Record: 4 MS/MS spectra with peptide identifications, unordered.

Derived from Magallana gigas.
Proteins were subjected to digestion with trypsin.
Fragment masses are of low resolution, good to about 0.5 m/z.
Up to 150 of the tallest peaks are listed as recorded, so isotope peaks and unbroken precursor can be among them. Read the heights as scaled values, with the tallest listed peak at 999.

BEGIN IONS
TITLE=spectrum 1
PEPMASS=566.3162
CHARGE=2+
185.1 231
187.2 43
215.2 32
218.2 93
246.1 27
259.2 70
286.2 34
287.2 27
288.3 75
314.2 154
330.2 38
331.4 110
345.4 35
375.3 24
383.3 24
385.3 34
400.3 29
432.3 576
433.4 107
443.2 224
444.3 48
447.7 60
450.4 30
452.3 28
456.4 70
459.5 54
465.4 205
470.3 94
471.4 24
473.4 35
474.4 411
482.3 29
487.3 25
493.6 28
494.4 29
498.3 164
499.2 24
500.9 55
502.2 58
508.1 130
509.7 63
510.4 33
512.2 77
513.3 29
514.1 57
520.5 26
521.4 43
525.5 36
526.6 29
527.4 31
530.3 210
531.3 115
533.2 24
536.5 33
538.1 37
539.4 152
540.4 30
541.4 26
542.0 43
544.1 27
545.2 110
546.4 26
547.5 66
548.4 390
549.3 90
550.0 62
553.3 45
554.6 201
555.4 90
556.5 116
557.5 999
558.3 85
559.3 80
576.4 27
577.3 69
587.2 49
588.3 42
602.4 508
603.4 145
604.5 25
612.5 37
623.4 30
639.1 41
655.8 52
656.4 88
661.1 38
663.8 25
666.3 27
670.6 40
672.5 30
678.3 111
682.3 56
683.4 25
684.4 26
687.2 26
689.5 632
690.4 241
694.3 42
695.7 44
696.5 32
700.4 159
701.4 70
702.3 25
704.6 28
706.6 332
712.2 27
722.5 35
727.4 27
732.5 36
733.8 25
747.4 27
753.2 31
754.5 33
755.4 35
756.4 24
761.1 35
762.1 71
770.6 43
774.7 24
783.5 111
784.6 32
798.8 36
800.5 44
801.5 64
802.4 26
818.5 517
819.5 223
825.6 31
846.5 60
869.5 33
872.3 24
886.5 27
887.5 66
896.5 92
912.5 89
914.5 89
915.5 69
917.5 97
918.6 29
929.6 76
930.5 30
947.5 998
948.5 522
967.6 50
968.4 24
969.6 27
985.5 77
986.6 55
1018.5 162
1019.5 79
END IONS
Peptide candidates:
* LAEESGITIAK, probability 0.99
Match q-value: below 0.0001
Fragment assignments: [(218.2, "y2 +AK"), (331.4, "y3 +I"), (432.3, "y4 +T"), (545.2, "y5 +I"), (602.4, "y6 +G"), (689.5, "y7 +S"), (818.5, "y8 +E"), (947.5, "y9 +E"), (474.4, "y9^2+"), (1018.5, "y10 +A"), (185.1, "b2 +LA"), (314.2, "b3 +E"), (443.2, "b4 +E"), (530.3, "b5 +S"), (700.4, "b7 +GI"), (914.5, "b9 +TI"), (985.5, "b10 +A"), (527.4, "y5-H2O"), (465.4, "y9-H2O^2+"), (682.3, "b7-H2O"), (783.5, "b8-H2O"), (896.5, "b9-H2O"), (967.6, "b10-H2O"), (286.2, "a3"), (557.5, "precursor-H2O^2+"), (433.4, "y4 isotope"), (444.3, "b4 isotope"), (603.4, "y6 isotope"), (683.4, "b7-H2O isotope"), (690.4, "y7 isotope"), (701.4, "b7 isotope"), (784.6, "b8-H2O isotope"), (819.5, "y8 isotope"), (948.5, "y9 isotope"), (968.4, "b10-H2O isotope"), (986.6, "b10 isotope"), (1019.5, "y10 isotope")]

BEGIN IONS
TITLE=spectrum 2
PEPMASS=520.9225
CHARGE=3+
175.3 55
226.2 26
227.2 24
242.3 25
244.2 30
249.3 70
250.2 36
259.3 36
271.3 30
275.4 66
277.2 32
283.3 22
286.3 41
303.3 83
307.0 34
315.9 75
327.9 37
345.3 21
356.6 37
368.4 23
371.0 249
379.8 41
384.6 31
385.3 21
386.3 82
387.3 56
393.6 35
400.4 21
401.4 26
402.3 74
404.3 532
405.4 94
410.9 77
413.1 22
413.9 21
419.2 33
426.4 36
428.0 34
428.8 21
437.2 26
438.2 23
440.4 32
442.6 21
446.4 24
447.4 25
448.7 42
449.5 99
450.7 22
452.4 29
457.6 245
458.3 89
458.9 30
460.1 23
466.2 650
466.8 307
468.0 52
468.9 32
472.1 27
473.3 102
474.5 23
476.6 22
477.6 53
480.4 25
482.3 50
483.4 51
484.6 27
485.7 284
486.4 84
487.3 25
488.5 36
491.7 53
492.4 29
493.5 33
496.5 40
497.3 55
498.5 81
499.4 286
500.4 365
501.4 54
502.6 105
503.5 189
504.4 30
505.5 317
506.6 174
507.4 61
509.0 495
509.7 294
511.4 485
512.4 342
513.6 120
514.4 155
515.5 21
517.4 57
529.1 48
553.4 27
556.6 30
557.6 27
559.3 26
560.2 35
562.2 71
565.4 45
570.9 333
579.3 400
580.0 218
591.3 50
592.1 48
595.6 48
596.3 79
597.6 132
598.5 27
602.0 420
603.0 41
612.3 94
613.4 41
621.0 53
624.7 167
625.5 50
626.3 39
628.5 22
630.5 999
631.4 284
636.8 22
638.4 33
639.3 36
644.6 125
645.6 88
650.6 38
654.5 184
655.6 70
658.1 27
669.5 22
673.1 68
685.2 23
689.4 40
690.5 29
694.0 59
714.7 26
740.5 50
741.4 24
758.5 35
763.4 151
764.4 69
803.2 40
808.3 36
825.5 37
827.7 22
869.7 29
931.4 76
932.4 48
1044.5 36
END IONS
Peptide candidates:
* NREEC(cam)NQLLTQR, probability 0.99
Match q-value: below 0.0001 | Protein match: Selenoprotein F/M domain-containing protein (A0A8W8JX33)
Fragment assignments: [(303.3, "y2 +QR"), (404.3, "y3 +T"), (517.4, "y4 +L"), (630.5, "y5 +L"), (758.5, "y6 +Q"), (529.1, "b4"), (803.2, "b6 +C(cam)N"), (931.4, "b7 +Q"), (466.2, "b7^2+"), (1044.5, "b8 +L"), (579.3, "b9^2+ +L"), (386.3, "y3-H2O"), (499.4, "y4-H2O"), (612.3, "y5-H2O"), (371.0, "y6-H2O^2+"), (405.4, "y3 isotope"), (613.4, "y5-H2O isotope"), (631.4, "y5 isotope"), (932.4, "b7 isotope")]

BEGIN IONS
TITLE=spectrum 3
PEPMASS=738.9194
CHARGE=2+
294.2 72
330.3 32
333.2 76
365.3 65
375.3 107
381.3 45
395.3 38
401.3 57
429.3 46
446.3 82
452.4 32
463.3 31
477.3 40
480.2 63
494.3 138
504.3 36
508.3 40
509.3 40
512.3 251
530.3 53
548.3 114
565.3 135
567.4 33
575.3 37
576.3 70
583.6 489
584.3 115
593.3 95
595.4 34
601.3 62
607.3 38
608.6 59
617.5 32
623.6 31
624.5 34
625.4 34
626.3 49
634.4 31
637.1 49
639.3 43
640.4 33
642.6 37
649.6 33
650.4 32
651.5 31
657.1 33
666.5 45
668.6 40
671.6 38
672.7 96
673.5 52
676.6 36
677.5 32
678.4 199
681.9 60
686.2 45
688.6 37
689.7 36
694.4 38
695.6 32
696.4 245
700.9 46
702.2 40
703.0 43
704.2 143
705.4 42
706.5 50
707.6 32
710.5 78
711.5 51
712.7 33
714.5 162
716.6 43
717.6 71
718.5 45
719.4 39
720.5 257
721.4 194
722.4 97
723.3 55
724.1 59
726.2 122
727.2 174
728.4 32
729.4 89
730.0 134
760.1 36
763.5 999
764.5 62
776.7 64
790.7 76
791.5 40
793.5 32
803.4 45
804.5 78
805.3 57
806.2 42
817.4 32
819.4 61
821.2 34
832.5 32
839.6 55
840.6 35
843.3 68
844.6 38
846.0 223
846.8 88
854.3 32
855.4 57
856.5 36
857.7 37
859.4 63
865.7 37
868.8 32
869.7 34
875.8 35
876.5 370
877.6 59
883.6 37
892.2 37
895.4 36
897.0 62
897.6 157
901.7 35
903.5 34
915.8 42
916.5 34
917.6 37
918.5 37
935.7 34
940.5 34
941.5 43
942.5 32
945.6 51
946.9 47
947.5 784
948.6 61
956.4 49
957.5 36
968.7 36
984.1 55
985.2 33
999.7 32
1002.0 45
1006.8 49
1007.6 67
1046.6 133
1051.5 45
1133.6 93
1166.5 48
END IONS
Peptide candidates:
* ETLSVALPASFLTK, probability 0.99
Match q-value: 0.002
Fragment assignments: [(508.3, "y4"), (595.4, "y5 +S"), (666.5, "y6 +A"), (763.5, "y7 +P"), (876.5, "y8 +L"), (947.5, "y9 +A"), (1046.6, "y10 +V"), (1133.6, "y11 +S"), (530.3, "b5"), (601.3, "b6 +A"), (714.5, "b7 +L"), (512.3, "b5-H2O"), (584.3, "b6-NH3"), (696.4, "b7-H2O"), (730.0, "precursor-H2O^2+"), (764.5, "y7 isotope"), (877.6, "y8 isotope"), (948.6, "y9 isotope")]

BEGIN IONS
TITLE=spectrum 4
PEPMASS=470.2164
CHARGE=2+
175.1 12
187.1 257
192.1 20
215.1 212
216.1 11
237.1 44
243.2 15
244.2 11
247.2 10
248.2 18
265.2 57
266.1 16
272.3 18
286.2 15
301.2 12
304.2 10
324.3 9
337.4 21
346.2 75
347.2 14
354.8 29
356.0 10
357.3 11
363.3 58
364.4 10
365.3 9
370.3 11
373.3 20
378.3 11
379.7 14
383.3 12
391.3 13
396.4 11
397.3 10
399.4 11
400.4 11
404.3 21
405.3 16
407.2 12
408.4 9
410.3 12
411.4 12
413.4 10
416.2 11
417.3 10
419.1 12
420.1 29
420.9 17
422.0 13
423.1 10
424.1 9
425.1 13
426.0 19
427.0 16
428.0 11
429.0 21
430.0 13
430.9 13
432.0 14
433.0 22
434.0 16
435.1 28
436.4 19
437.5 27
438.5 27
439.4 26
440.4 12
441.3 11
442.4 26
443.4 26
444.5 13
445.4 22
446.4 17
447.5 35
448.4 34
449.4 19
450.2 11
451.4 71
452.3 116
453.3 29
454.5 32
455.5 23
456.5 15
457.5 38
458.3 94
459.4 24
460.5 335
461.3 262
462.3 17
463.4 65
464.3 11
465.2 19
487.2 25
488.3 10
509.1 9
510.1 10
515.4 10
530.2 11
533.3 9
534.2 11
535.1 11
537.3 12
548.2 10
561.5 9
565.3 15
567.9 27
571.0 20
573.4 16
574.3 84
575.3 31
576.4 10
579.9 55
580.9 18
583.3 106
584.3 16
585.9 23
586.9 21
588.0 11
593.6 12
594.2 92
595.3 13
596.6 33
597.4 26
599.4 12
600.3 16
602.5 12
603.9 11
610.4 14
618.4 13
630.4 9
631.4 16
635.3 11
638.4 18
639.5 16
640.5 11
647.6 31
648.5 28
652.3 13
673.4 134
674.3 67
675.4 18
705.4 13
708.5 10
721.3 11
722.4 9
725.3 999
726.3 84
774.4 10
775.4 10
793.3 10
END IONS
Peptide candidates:
* TIMESC(cam)AK, probability 0.85
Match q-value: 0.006
Fragment assignments: [(594.2, "y5"), (725.3, "y6 +M"), (215.1, "b2 +TI"), (346.2, "b3 +M"), (187.1, "a2"), (595.3, "y5 isotope"), (726.3, "y6 isotope")]